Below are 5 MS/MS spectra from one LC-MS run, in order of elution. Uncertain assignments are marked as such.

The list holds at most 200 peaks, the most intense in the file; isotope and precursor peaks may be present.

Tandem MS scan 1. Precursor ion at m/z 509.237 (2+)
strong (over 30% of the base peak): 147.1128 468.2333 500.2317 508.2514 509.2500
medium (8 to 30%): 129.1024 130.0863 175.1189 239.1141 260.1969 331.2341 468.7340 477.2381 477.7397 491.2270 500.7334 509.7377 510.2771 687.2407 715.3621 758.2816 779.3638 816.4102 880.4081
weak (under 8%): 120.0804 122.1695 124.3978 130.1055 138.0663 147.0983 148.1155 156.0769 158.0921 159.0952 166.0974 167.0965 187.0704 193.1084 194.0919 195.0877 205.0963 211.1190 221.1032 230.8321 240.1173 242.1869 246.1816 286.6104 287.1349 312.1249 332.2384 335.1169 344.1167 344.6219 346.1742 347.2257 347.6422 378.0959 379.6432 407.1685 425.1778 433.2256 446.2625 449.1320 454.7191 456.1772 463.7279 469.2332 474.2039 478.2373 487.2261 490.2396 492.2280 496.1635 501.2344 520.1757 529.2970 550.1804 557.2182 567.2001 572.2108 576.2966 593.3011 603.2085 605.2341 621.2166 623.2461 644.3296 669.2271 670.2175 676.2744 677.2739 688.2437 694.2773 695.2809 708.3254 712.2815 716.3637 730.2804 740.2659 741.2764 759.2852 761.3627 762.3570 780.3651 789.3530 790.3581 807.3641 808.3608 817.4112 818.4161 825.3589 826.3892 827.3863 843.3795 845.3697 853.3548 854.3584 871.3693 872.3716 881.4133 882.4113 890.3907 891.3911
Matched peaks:
147.1128: y(1)+
260.1969: y(2)+
331.2341: y(3)+
446.2625: y(4)+
593.3011: y(5)+
708.3254: y(6)+
779.3638: y(7)+
880.4081: y(8)+
239.1141: b(2)+
425.1778: b(4)+
572.2108: b(5)+
286.6104: b(5)++
687.2407: b(6)+
758.2816: b(7)+
379.6432: b(7)++
871.3693: b(8)+
129.1024: y(1)-H2O+
130.0863: y(1)-NH3+
242.1869: y(2)-H2O+
529.2970: y(5)-CH4SO+
644.3296: y(6)-CH4SO+
715.3621: y(7)-CH4SO+
816.4102: y(8)-CH4SO+
221.1032: b(2)-H2O+
407.1685: b(4)-H2O+
623.2461: b(6)-CH4SO+
669.2271: b(6)-H2O+
335.1169: b(6)-H2O++
694.2773: b(7)-CH4SO+
740.2659: b(7)-H2O+
807.3641: b(8)-CH4SO+
853.3548: b(8)-H2O+
211.1190: a(2)+
730.2804: a(7)+
477.2381: precursor-CH4SO++
500.2317: precursor-H2O++
187.0704: internal-AD
378.0959: internal-DM[Oxidation]D
449.1320: internal-ADM[Oxidation]D
130.1055: y(1)-H2O+ M+1
148.1155: y(1)+ M+1
240.1173: b(2)+ M+1
332.2384: y(3)+ M+1
477.7397: precursor-CH4SO++ M+1
478.2373: precursor-CH4SO++ M+2
500.7334: precursor-H2O++ M+1
501.2344: precursor-H2O++ M+2
688.2437: b(6)+ M+1
695.2809: b(7)-CH4SO+ M+1
716.3637: y(7)-CH4SO+ M+1
759.2852: b(7)+ M+1
780.3651: y(7)+ M+1
808.3608: b(8)-CH4SO+ M+1
817.4112: y(8)-CH4SO+ M+1
818.4161: y(8)-CH4SO+ M+2
854.3584: b(8)-H2O+ M+1
872.3716: b(8)+ M+1
881.4133: y(8)+ M+1
882.4113: y(8)+ M+2
Likeliest peptide: HTADM[Oxidation]DALK
Posterior probability: 99%

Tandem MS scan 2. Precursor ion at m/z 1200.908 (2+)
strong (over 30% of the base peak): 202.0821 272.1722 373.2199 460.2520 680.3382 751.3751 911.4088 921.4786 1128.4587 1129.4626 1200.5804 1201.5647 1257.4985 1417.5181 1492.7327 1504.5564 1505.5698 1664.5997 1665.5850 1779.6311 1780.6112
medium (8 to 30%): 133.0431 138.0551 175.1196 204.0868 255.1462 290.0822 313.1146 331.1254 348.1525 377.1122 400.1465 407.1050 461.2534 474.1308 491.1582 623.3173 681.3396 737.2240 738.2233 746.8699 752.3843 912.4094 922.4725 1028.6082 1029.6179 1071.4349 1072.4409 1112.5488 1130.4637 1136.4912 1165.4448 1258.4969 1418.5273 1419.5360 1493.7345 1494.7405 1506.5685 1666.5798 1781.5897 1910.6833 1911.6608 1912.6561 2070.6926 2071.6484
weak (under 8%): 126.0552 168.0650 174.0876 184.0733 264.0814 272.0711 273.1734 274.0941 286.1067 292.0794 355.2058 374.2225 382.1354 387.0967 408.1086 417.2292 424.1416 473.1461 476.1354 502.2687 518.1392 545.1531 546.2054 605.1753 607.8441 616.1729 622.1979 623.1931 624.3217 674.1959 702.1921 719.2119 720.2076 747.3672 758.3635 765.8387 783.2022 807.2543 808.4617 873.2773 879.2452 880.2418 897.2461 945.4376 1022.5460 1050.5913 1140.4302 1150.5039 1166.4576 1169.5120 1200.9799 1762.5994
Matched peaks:
175.1196: y(1)+
272.1722: y(2)+
373.2199: y(3)+
460.2520: y(4)+
623.3173: y(5)+
680.3382: y(6)+
751.3751: y(7)+
911.4088: y(8)+
1071.4349: y(9)+
1128.4587: y(10)+
1257.4985: y(11)+
1417.5181: y(12)+
1504.5564: y(13)+
1664.5997: y(14)+
1779.6311: y(15)+
1910.6833: y(16)+
2070.6926: y(17)+
202.0821: b(2)+
331.1254: b(3)+
491.1582: b(4)+
622.1979: b(5)+
737.2240: b(6)+
897.2461: b(7)+
255.1462: y(2)-NH3+
355.2058: y(3)-H2O+
1762.5994: y(15)-NH3+
184.0733: b(2)-H2O+
313.1146: b(3)-H2O+
473.1461: b(4)-H2O+
474.1308: b(4)-NH3+
605.1753: b(5)-NH3+
719.2119: b(6)-H2O+
879.2452: b(7)-H2O+
174.0876: a(2)+
264.0814: internal-C[Carbamidomethyl]M-CO
272.0711: internal-EC[Carbamidomethyl]-H2O
290.0822: internal-EC[Carbamidomethyl]
292.0794: internal-C[Carbamidomethyl]M
377.1122: internal-SEC[Carbamidomethyl]
407.1050: internal-C[Carbamidomethyl]MD
133.0431: Imm-C(cam)
273.1734: y(2)+ M+1
374.2225: y(3)+ M+1
408.1086: internal-C[Carbamidomethyl]MD M+1
461.2534: y(4)+ M+1
624.3217: y(5)+ M+1
681.3396: y(6)+ M+1
738.2233: b(6)+ M+1
752.3843: y(7)+ M+1
880.2418: b(7)-H2O+ M+1
912.4094: y(8)+ M+1
1072.4409: y(9)+ M+1
1129.4626: y(10)+ M+1
1130.4637: y(10)+ M+2
1258.4969: y(11)+ M+1
1418.5273: y(12)+ M+1
1419.5360: y(12)+ M+2
1505.5698: y(13)+ M+1
1506.5685: y(13)+ M+2
Likeliest peptide: NSEC[Carbamidomethyl]MDC[Carbamidomethyl]SC[Carbamidomethyl]EGC[Carbamidomethyl]C[Carbamidomethyl]AGYSTPR
Posterior probability: 99%

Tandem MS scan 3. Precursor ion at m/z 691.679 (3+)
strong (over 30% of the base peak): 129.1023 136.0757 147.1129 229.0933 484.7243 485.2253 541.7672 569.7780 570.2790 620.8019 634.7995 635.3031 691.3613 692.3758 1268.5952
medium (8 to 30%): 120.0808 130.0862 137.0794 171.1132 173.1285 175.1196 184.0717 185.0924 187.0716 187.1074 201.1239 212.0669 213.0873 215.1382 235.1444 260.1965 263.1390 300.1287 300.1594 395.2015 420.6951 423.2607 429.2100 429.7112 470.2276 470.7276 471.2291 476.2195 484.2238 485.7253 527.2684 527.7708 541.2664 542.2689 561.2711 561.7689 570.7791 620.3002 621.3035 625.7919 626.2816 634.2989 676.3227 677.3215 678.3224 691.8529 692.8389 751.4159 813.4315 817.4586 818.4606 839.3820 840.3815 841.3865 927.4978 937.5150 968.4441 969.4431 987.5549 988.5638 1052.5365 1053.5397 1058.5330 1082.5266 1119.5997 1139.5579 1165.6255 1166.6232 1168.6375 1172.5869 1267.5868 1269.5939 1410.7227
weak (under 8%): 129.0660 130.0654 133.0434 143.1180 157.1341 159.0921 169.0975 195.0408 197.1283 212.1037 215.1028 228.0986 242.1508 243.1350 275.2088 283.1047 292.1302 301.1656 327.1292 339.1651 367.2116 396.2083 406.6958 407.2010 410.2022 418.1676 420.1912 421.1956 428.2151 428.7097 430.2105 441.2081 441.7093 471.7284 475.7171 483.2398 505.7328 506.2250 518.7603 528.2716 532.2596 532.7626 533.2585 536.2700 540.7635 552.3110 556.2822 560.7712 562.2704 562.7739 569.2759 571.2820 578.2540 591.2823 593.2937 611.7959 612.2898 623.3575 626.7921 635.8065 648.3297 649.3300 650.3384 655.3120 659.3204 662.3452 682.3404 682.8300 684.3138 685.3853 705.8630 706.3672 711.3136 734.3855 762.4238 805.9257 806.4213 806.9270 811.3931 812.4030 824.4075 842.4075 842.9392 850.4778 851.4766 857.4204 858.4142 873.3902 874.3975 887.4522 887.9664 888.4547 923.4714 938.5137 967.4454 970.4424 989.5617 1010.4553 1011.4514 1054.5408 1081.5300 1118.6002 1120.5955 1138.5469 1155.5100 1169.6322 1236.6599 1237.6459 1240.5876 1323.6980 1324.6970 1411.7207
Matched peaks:
147.1129: y(1)+
275.2088: y(2)+
552.3110: y(4)+
623.3575: y(5)+
751.4159: y(6)+
850.4778: y(7)+
937.5150: y(8)+
1052.5365: y(9)+
1165.6255: y(10)+
1236.6599: y(11)+
1323.6980: y(12)+
662.3452: y(12)++
1410.7227: y(13)+
705.8630: y(13)++
805.9257: y(15)++
887.4522: y(16)++
229.0933: b(2)+
300.1287: b(3)+
129.1023: y(1)-H2O+
130.0862: y(1)-NH3+
734.3855: y(6)-NH3+
212.0669: b(2)-NH3+
283.1047: b(3)-NH3+
136.0757: Imm-Y
137.0794: Imm-Y M+1
706.3672: y(13)++ M+1
806.4213: y(15)++ M+1
806.9270: y(15)++ M+2
851.4766: y(7)+ M+1
938.5137: y(8)+ M+1
1053.5397: y(9)+ M+1
1054.5408: y(9)+ M+2
1166.6232: y(10)+ M+1
1324.6970: y(12)+ M+1
1411.7207: y(13)+ M+1
Likeliest peptide: NNAYSLSSALDSVQANYKK
Posterior probability: 99%

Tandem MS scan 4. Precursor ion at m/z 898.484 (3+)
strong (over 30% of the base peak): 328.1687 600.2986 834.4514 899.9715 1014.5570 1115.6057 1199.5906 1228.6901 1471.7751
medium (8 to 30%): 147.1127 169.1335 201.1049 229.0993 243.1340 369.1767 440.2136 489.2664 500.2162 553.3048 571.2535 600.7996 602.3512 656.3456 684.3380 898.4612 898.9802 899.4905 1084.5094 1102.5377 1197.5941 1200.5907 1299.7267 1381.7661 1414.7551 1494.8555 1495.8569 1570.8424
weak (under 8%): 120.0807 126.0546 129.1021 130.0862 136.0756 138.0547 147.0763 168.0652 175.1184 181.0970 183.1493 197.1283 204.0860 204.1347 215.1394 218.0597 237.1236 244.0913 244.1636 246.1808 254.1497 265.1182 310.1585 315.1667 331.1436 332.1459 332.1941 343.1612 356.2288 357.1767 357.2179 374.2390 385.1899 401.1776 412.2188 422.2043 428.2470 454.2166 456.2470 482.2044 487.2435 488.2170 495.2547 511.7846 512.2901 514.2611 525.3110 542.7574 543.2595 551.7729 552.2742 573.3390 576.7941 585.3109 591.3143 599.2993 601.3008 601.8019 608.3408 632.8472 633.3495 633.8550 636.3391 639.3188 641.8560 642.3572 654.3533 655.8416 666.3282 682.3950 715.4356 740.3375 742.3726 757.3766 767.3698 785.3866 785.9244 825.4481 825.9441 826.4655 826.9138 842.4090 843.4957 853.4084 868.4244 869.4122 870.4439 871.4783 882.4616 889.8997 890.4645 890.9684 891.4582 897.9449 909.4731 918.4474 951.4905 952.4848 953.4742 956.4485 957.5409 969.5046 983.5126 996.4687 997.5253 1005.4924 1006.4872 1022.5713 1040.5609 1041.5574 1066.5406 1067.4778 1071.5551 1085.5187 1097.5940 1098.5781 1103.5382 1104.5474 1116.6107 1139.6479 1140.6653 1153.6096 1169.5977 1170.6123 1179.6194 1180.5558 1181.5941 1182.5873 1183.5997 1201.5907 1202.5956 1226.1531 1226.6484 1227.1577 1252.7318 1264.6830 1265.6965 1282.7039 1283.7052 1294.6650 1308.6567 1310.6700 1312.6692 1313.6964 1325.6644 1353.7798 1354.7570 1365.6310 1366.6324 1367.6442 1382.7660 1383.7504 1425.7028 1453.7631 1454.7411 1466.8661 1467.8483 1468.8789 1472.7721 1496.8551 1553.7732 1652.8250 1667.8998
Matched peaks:
147.1127: y(1)+
204.1347: y(2)+
332.1941: y(3)+
573.3390: y(5)+
918.4474: y(8)+
1005.4924: y(9)+
1102.5377: y(10)+
551.7729: y(10)++
1199.5906: y(11)+
600.2986: y(11)++
1312.6692: y(12)+
1097.5940: y(20)++
1226.1531: y(23)++
243.1340: b(2)+
1282.7039: b(12)+
641.8560: b(12)++
1381.7661: b(13)+
1494.8555: b(14)+
129.1021: y(1)-H2O+
130.0862: y(1)-NH3+
315.1667: y(3)-NH3+
543.2595: y(10)-NH3++
1294.6650: y(12)-H2O+
1264.6830: b(12)-H2O+
632.8472: b(12)-H2O++
215.1394: a(2)+
1353.7798: a(13)+
1466.8661: a(14)+
369.1767: internal-PPSS
552.2742: y(10)++ M+1
600.7996: y(11)++ M+1
601.3008: y(11)++ M+2
601.8019: y(11)++ M+3
633.3495: b(12)-H2O++ M+1
633.8550: b(12)-H2O++ M+2
642.3572: b(12)++ M+1
1006.4872: y(9)+ M+1
1103.5382: y(10)+ M+1
1104.5474: y(10)+ M+2
1200.5907: y(11)+ M+1
1201.5907: y(11)+ M+2
1202.5956: y(11)+ M+3
1226.6484: y(23)++ M+1
1227.1577: y(23)++ M+2
1265.6965: b(12)-H2O+ M+1
1283.7052: b(12)+ M+1
1382.7660: b(13)+ M+1
1495.8569: b(14)+ M+1
1496.8551: b(14)+ M+2
Likeliest peptide: LEIGSDVRPTLTVLPPSSEELQQGK
Posterior probability: 90%

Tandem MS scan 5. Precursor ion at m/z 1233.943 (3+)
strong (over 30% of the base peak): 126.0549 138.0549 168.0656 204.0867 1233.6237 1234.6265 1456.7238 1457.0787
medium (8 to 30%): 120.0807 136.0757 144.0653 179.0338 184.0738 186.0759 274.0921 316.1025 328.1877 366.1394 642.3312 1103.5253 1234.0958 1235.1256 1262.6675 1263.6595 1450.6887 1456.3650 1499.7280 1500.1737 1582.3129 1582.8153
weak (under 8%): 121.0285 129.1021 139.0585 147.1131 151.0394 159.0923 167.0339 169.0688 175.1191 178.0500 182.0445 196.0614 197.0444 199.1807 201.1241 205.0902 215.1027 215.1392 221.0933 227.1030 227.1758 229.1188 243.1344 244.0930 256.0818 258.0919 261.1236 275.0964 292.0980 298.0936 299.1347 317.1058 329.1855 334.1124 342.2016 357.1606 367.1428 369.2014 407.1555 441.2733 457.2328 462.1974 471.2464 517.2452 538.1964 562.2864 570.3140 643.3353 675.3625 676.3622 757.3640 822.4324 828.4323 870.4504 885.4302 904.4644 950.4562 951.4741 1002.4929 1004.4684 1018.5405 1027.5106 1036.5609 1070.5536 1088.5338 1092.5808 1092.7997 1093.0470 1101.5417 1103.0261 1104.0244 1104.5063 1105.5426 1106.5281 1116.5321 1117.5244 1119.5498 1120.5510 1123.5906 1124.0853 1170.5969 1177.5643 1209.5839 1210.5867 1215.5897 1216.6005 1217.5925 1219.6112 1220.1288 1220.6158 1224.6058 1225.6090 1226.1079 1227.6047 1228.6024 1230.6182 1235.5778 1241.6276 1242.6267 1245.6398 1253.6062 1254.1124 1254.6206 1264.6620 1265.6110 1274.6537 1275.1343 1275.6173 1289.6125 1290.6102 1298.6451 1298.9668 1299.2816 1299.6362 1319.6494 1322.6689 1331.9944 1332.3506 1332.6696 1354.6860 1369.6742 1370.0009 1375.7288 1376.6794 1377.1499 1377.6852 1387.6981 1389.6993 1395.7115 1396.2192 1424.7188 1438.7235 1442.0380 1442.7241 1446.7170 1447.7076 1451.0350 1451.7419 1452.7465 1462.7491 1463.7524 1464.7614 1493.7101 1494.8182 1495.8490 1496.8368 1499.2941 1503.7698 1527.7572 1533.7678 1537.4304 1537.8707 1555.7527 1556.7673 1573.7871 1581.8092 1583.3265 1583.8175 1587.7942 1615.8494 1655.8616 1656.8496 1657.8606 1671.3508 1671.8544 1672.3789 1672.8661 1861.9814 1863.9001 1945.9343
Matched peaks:
147.1131: y(1)+
562.2864: y(5)+
675.3625: y(6)+
822.4324: y(7)+
1036.5609: y(9)+
1262.6675: y(11)+
1375.7288: y(12)+
1451.7419: y(25)++
1581.8092: y(27)++
221.0933: b(2)+
407.1555: b(4)+
538.1964: b(5)+
1555.7527: b(13)+
129.1021: y(1)-H2O+
201.1241: y(2)-NH3+
329.1855: y(3)-H2O+
1018.5405: y(9)-H2O+
1245.6398: y(11)-NH3+
1322.6689: y(23)-NH3++
1442.7241: y(25)-H2O++
1210.5867: b(21)-H2O++
120.0807: Imm-F
136.0757: Imm-Y
1556.7673: b(13)+ M+1
1582.3129: y(27)++ M+1
1582.8153: y(27)++ M+2
1583.3265: y(27)++ M+3
Likeliest peptide: YGADMPYIQNFRVPDMPEISLPETLFLNTEAK
Posterior probability: 60%
Next best: another sequence or form 40%

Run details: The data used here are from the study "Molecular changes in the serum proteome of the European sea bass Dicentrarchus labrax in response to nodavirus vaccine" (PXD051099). This one is from Dicentrarchus labrax. Conditions of this sample: material: blood serum. Enzyme used for proteolysis: trypsin. Acquisition instrument: Orbitrap Exploris 480.